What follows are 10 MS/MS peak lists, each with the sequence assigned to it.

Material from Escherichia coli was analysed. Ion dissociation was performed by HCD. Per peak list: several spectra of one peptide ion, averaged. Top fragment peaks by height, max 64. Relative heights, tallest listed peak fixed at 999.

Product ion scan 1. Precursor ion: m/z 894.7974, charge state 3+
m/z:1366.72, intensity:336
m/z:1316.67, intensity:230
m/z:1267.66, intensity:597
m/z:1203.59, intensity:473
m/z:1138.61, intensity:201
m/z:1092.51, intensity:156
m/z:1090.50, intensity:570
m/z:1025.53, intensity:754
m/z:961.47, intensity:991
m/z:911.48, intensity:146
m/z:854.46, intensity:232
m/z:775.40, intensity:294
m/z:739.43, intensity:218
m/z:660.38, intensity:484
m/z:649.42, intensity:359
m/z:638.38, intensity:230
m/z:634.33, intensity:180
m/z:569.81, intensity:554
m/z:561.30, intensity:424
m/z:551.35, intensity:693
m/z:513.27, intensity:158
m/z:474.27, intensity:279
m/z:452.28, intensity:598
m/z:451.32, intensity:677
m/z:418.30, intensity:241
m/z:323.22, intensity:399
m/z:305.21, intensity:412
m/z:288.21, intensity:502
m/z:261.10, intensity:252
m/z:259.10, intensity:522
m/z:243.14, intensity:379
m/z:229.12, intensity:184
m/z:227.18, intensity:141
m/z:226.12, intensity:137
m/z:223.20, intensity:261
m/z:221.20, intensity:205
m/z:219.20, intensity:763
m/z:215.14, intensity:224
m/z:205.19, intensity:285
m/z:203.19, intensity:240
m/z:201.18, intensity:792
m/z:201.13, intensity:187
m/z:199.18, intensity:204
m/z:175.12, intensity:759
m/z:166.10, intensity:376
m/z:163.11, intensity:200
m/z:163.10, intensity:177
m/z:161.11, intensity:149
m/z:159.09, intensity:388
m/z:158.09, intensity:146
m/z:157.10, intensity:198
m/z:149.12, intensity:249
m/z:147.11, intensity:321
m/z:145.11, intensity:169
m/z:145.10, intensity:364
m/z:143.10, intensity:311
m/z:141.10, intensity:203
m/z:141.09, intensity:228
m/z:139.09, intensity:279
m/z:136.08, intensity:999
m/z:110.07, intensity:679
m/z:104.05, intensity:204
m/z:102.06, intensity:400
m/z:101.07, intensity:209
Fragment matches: y1 +R = 175.12 | y2 +I = 288.21 | y4 +GE = 474.27 | y5 +S = 561.30 | y6 +V = 660.38 | y7 +D = 775.40 | y9 +GE = 961.47 | y10 +E = 1090.50 | y11 +L = 1203.59 | y12 +I = 1316.67 | b1 +(+304.21)-F = 452.28 | b2 +V = 551.35 | b3 +S = 638.38 | b4 +T = 739.43 | b5 +N(+0.98) = 854.46 | b6 +G = 911.48 | b7 +N = 1025.53 | b8 +L = 1138.61 | b9 +E = 1267.66 | b10 +V = 1366.72 | y1-NH3 = 158.09 | y4-NH3^2 = 229.12 | internal IL-CO = 199.18 | internal LE-CO = 215.14 | internal IL = 227.18 | internal LE = 243.14 | immonium E = 102.06 | tag ion = 305.21
Suggested sequence: (+304.21)-FVSTN(+0.98)GNLEVILEGEDVSGEIR
P(correct): 99%
Lower-ranked matches: none close

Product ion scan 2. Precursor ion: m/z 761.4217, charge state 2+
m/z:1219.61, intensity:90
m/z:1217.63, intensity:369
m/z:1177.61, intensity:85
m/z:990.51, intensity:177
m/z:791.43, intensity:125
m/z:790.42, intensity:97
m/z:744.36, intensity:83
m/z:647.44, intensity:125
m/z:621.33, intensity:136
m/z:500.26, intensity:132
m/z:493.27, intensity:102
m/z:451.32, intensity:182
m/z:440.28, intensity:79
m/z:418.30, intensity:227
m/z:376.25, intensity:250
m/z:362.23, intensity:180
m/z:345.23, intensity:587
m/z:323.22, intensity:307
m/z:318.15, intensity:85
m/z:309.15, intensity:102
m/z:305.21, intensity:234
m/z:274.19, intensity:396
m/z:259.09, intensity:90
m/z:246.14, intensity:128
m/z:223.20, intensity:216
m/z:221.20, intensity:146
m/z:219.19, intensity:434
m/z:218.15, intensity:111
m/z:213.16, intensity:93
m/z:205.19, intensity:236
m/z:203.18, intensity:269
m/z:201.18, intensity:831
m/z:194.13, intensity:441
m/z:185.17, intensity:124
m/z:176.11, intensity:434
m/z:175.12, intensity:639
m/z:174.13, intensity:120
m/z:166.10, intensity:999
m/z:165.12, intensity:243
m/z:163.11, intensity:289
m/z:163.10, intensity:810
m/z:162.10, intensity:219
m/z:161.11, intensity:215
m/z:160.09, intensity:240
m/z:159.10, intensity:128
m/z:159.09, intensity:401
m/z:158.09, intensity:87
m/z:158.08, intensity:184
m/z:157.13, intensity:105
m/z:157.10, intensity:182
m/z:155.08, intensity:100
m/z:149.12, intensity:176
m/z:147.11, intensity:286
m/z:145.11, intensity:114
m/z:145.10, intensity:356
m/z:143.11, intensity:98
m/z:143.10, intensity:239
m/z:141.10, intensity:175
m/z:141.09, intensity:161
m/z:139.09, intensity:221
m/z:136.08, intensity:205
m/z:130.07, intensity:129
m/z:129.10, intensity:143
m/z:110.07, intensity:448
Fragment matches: y1 +R = 175.12 | y2 +V = 274.19 | y3 +A = 345.23 | b1 +(+304.21)-G = 362.23 | b2 +M = 493.27 | b3 +Q = 621.33 | b5 +VA = 791.43 | b9 = 1177.61 | y1-NH3 = 158.09 | tag ion = 305.21
Suggested sequence: (+304.21)-GMQVALGTN(+0.98)AVR
P(correct): 99%
Lower-ranked matches: none close

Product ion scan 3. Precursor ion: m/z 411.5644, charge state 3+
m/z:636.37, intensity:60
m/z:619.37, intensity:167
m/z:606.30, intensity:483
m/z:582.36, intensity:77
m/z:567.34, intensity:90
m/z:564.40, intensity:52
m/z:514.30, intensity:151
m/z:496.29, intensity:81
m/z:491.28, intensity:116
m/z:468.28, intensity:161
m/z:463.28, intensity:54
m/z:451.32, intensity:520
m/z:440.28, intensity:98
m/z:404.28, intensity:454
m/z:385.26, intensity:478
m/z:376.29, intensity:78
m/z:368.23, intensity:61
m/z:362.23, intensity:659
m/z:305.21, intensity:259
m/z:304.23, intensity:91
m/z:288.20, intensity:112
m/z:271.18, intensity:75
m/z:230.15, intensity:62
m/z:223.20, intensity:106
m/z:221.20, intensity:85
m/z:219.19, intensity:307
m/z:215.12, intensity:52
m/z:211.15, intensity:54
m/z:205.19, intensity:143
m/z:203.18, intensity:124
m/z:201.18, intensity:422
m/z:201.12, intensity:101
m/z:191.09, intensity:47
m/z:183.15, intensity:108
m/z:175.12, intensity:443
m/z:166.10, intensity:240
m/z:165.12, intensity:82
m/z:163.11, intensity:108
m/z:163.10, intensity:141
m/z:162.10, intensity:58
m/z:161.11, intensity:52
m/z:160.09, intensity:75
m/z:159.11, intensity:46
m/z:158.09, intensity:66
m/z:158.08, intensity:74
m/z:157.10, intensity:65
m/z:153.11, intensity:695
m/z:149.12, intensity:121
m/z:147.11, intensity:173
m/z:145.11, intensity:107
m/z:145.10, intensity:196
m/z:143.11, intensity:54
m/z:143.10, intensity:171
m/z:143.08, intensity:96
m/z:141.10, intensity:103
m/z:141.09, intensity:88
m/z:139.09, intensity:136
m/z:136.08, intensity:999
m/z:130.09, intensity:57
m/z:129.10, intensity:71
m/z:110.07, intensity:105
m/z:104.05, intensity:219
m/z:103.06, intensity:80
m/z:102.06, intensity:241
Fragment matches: y1 +R = 175.12 | y2 +L = 288.20 | y3 +P = 385.26 | y4 +E = 514.30 | b1 +(+304.21)-G = 362.23 | b2 +E = 491.28 | b3 +D = 606.30 | y1-NH3 = 158.09 | y2-NH3 = 271.18 | y3-NH3 = 368.23 | y4-H2O = 496.29 | a2 = 463.28 | immonium E = 102.06 | tag ion = 305.21
Suggested sequence: (+304.21)-GEDIEPLR
P(correct): 99%
Lower-ranked matches: none close

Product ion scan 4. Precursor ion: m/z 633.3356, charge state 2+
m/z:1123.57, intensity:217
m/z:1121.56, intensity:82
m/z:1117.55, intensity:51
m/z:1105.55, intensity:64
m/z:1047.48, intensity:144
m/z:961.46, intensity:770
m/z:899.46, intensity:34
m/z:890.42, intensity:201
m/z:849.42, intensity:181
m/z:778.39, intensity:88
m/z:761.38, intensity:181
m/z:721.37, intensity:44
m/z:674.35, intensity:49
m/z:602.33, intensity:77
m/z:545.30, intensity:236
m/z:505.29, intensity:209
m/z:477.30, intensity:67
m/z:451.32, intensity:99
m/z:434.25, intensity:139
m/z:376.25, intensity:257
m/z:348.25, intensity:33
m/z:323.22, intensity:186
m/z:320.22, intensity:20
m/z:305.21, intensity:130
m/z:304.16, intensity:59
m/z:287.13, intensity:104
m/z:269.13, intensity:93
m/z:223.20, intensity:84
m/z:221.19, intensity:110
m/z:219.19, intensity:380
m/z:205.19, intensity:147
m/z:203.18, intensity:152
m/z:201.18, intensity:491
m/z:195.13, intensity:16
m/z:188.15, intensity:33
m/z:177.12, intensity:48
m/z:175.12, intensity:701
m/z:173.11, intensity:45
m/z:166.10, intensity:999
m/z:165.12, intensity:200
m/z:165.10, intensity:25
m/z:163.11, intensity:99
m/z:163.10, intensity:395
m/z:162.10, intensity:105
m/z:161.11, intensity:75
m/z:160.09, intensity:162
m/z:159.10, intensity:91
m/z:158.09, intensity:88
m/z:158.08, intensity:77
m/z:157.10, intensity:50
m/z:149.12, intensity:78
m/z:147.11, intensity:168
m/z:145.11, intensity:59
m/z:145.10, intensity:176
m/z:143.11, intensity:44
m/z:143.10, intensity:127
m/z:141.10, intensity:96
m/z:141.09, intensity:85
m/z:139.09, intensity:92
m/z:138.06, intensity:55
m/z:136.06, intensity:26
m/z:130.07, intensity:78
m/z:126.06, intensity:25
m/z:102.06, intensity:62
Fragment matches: y1 +R = 175.12 | y2 +E = 304.16 | y5 +GAI = 545.30 | y6 +E = 674.35 | y7 +S = 761.38 | y8 +E = 890.42 | b1 +(+304.21)-A = 376.25 | b2 +E = 505.29 | b4 +SE = 721.37 | b5 +G = 778.39 | b6 +A = 849.42 | y1-NH3 = 158.09 | y2-NH3 = 287.13 | a1 = 348.25 | a2 = 477.30 | immonium E = 102.06 | tag ion = 305.21
Suggested sequence: (+304.21)-AESEGAIER
P(correct): 99%
Lower-ranked matches: none close

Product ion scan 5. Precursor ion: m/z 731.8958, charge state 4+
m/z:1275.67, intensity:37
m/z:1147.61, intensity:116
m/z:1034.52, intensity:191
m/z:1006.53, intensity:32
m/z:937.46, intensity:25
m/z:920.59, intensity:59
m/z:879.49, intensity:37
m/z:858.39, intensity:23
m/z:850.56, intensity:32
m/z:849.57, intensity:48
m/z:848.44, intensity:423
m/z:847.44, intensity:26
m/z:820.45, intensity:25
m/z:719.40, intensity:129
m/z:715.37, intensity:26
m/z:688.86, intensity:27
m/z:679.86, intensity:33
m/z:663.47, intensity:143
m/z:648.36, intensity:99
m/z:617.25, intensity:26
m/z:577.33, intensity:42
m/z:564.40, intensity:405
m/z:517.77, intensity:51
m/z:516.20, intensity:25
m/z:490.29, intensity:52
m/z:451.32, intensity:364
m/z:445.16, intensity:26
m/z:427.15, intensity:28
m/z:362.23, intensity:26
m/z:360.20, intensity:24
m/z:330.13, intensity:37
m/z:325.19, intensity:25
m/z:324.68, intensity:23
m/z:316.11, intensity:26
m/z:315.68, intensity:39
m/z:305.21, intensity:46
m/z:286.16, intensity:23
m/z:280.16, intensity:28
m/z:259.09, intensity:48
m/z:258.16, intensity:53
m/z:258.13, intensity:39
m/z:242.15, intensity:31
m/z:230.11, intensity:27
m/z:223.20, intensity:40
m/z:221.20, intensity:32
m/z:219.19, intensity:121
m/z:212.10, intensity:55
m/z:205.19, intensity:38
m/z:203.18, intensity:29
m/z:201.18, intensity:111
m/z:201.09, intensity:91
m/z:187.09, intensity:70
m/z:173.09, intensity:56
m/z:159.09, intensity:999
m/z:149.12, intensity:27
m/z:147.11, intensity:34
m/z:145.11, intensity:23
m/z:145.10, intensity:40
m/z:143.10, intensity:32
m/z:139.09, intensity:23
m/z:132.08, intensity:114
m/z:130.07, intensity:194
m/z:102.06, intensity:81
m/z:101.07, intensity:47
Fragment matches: y1 +K(+304.21) = 451.32 | y2 +L = 564.40 | y3 +V = 663.47 | y5 +AW = 920.59 | b1 +(+304.21)-G = 362.23 | b2 +Q = 490.29 | b3 +S = 577.33 | b4 +A = 648.36 | b5 +A = 719.40 | b6 +E = 848.44 | b7 +W = 1034.52 | b8 +L = 1147.61 | b9 +Q = 1275.67 | a6 = 820.45 | a7 = 1006.53 | internal TA-CO = 145.10 | internal TA = 173.09 | internal AE = 201.09 | internal QT-H2O = 212.10 | internal QT = 230.11 | internal LQ = 242.15 | internal AW = 258.13 | internal WV-CO = 258.16 | internal EE = 259.09 | internal WV = 286.16 | internal EAD = 316.11 | internal AEE = 330.13 | internal EEAD = 445.16 | immonium Q = 101.07 | immonium E = 102.06 | immonium W = 159.09 | tag ion = 305.21
Suggested sequence: (+304.21)-GQSAAEWLQTAEEADIAWVLK(+304.21)
P(correct): 99%
Lower-ranked matches: none close

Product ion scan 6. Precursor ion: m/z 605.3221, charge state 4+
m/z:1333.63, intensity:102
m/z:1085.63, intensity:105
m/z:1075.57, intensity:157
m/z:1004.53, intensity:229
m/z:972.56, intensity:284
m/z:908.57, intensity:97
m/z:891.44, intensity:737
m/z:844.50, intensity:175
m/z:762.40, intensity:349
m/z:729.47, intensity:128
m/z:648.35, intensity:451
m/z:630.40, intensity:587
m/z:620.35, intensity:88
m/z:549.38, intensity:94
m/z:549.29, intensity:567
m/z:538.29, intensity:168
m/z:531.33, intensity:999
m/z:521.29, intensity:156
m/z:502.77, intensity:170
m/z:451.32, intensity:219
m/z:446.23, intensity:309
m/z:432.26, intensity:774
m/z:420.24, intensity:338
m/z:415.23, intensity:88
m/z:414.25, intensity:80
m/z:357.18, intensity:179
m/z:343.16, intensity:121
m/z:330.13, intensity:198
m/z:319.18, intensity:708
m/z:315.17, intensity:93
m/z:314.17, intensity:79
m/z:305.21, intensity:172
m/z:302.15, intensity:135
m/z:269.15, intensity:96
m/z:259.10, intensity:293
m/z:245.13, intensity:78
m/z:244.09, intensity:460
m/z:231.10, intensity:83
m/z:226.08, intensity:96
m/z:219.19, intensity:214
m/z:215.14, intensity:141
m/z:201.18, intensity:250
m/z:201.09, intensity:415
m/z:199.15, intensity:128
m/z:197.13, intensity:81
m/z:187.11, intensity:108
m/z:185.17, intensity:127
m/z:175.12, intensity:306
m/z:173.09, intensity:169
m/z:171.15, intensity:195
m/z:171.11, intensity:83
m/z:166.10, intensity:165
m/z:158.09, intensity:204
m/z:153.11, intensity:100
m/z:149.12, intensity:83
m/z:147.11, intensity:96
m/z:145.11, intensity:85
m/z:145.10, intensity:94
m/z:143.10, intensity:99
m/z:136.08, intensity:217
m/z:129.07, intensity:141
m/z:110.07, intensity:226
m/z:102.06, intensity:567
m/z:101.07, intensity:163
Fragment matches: y1 +R = 175.12 | y3 +GS = 319.18 | y4 +I = 432.26 | y5 +V = 531.33 | y6 +V = 630.40 | y7 +V = 729.47 | y8 +D = 844.50 | y10 +GA = 972.56 | y11 +L = 1085.63 | b1 +(+304.21)-D = 420.24 | b2 +E = 549.29 | b3 +V = 648.35 | b4 +N = 762.40 | b5 +E = 891.44 | b6 +L = 1004.53 | b7 +A = 1075.57 | b9 +EE = 1333.63 | y1-NH3 = 158.09 | y2-NH3 = 245.13 | y3-NH3 = 302.15 | y4-H2O = 414.25 | y4-NH3 = 415.23 | a2 = 521.29 | a3 = 620.35 | internal GA-CO = 101.07 | internal GA = 129.07 | internal LG = 171.11 | internal VV-CO = 171.15 | internal AE-CO = 173.09 | internal VV = 199.15 | internal AE = 201.09 | internal NE-H2O = 226.08 | internal EE-CO = 231.10 | internal NE = 244.09 | internal EE = 259.10 | internal ELA = 314.17 | internal AEE = 330.13 | internal EVN = 343.16 | internal NEL = 357.18 | immonium E = 102.06 | tag ion = 305.21
Suggested sequence: (+304.21)-DEVNELAEELGADVVVIGSR
P(correct): 99%
Lower-ranked matches: none close

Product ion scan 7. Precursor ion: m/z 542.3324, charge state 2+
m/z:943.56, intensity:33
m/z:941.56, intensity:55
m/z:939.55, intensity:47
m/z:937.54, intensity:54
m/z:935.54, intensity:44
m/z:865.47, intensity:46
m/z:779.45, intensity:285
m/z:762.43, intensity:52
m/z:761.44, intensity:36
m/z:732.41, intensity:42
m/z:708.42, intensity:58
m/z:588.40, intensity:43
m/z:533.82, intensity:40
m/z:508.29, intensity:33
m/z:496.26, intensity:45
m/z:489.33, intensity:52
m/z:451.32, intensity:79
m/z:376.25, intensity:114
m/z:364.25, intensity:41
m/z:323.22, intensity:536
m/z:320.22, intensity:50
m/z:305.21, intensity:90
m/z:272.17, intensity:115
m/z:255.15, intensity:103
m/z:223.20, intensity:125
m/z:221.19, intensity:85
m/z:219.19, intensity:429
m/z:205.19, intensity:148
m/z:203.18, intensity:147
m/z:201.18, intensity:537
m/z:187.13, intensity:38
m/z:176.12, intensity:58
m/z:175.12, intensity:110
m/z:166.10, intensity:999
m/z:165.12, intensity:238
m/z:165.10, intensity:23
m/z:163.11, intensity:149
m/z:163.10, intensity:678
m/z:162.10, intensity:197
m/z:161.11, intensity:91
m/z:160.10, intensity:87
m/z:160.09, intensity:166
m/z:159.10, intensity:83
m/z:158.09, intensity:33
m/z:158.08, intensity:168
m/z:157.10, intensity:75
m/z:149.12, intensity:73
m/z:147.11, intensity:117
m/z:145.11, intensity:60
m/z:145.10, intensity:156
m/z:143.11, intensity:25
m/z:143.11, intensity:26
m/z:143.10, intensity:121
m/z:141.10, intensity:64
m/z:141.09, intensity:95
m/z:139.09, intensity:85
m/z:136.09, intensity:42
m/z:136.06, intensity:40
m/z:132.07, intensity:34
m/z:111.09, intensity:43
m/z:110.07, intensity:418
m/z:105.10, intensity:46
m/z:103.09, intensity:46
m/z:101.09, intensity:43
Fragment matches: y1 +R = 175.12 | y2 +P = 272.17 | y4 +SH = 496.26 | y6 +LV = 708.42 | b1 +(+304.21)-A = 376.25 | b2 +L = 489.33 | b3 +V = 588.40 | y1-NH3 = 158.09 | y2-NH3 = 255.15 | precursor-NH3^2 = 533.82 | immonium H = 110.07 | tag ion = 305.21
Suggested sequence: (+304.21)-ALVSHPR
P(correct): 90%
Lower-ranked matches: none close

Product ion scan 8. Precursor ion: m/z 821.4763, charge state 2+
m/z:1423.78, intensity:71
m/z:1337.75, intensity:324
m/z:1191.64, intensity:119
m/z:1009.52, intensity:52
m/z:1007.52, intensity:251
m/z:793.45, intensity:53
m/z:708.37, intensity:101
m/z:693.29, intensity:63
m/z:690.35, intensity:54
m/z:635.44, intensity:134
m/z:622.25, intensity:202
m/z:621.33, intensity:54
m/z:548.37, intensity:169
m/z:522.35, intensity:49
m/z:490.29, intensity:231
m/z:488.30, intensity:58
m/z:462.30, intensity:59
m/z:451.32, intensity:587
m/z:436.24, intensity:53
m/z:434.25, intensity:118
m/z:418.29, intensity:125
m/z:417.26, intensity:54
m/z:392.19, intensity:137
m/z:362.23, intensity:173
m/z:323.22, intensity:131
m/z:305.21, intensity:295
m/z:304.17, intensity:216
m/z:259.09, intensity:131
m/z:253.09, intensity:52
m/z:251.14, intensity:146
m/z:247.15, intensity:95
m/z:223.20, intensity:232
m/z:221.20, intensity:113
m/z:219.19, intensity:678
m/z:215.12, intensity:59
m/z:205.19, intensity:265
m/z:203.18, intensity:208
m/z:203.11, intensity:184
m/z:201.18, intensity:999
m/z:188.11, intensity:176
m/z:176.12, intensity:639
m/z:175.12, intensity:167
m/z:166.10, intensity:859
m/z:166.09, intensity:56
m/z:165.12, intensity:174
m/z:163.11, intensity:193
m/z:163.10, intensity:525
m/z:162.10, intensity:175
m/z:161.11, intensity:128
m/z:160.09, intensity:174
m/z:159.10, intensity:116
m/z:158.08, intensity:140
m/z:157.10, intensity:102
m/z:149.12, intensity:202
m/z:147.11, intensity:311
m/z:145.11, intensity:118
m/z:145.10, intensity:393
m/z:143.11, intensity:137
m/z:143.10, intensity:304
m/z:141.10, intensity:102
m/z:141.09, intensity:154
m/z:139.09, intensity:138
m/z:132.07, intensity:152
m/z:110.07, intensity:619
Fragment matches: y1 +K(+304.21) = 451.32 | y2 +A = 522.35 | y3 +L = 635.44 | b1 +(+304.21)-G = 362.23 | b2 +Q = 490.29 | b3 +M = 621.33 | b4 +S = 708.37 | b7 +LAD = 1007.52 | b9 +LA = 1191.64 | b4-H2O = 690.35 | a2 = 462.30 | tag ion = 305.21
Suggested sequence: (+304.21)-GQMSLADLAK(+304.21)
P(correct): 90%
Lower-ranked matches: none close

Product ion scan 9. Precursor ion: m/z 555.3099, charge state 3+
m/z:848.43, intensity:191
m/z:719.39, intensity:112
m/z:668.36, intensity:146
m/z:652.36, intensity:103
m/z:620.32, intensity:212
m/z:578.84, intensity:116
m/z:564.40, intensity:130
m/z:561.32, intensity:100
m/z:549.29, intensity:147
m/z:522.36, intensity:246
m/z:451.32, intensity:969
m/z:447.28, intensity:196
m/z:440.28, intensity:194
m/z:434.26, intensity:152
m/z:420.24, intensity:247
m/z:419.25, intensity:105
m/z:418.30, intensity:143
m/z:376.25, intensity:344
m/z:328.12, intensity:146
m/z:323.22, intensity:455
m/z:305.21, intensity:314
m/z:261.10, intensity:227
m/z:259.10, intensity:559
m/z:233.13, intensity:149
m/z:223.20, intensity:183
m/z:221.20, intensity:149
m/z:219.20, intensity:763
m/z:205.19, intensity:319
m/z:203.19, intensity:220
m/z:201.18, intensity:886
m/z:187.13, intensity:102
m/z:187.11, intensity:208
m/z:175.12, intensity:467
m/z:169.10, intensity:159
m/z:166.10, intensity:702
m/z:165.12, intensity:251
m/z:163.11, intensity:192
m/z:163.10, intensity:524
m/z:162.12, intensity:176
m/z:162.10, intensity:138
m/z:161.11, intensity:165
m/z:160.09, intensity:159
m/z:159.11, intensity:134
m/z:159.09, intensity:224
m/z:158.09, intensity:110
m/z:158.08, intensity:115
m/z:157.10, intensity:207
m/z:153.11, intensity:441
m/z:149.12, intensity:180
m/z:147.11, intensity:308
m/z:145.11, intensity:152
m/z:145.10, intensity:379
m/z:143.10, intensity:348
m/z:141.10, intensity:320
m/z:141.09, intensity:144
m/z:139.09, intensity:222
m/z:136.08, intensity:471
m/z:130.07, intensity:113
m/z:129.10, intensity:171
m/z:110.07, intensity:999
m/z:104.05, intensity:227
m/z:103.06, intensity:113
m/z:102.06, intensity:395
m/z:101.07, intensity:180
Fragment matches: y1 +K(+304.21) = 451.32 | y2 +A = 522.36 | b1 +(+304.21)-E = 434.26 | b2 +D = 549.29 | b3 +A = 620.32 | b4 +V = 719.39 | b5 +E = 848.43 | immonium E = 102.06 | tag ion = 305.21
Suggested sequence: (+304.21)-EDAVEFFAK(+304.21)
P(correct): 90%
Lower-ranked matches: none close

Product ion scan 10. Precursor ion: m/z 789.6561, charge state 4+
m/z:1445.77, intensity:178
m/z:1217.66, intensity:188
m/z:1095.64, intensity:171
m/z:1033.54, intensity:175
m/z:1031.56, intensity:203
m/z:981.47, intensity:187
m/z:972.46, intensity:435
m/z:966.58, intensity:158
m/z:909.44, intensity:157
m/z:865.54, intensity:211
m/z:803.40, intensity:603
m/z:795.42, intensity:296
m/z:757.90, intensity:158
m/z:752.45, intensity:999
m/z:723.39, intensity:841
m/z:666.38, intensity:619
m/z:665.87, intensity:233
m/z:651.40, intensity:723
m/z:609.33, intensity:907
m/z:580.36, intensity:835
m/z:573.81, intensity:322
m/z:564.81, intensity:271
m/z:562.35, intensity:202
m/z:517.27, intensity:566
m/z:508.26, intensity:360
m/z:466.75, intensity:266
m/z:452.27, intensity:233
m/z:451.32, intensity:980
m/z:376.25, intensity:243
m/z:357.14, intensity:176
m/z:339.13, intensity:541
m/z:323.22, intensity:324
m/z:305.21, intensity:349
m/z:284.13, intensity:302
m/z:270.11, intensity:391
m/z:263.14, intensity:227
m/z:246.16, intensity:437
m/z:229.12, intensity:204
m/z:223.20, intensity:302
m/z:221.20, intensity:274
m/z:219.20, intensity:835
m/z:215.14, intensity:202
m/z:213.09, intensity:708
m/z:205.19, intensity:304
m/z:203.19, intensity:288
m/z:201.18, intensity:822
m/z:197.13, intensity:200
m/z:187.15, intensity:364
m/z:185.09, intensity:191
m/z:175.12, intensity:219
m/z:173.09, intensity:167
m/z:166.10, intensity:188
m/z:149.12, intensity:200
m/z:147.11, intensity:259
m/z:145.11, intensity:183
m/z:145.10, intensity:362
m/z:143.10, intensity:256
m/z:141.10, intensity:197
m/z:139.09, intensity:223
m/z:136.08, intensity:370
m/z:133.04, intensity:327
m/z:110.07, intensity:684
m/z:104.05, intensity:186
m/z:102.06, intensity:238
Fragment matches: y1 +K(+304.21) = 451.32 | y2 +E = 580.36 | y3 +A = 651.40 | y4 +T = 752.45 | y5 +L = 865.54 | y6 +T = 966.58 | b3 +(+304.21)-FVD = 666.38 | b4 +E = 795.42 | b5^2 +H = 466.75 | b6 +T = 1033.54 | b6^2 = 517.27 | b7^2 +L = 573.81 | b8 +A = 1217.66 | b8^2 = 609.33 | b9^2 +L = 665.87 | b10 +D = 1445.77 | b10^2 = 723.39 | b11^2 +C(+57.02) = 803.40 | b13^2 +PD = 909.44 | b15^2 +GS = 981.47 | y2-H2O = 562.35 | b6-H2O^2 = 508.26 | b7-H2O^2 = 564.81 | b15-H2O^2 = 972.46 | internal TA-CO = 145.10 | internal TA = 173.09 | internal PD-CO = 185.09 | internal TL-CO = 187.15 | internal TL-H2O = 197.13 | internal PD = 213.09 | internal TL = 215.14 | internal LD = 229.12 | internal PDG = 270.11 | internal PDGS = 357.14 | immonium E = 102.06 | immonium H = 110.07 | immonium C(cam) = 133.04 | tag ion = 305.21
Suggested sequence: (+304.21)-FVDEHTLALDC(+57.02)PDGSVETLTAEK(+304.21)
P(correct): 99%
Lower-ranked matches: none close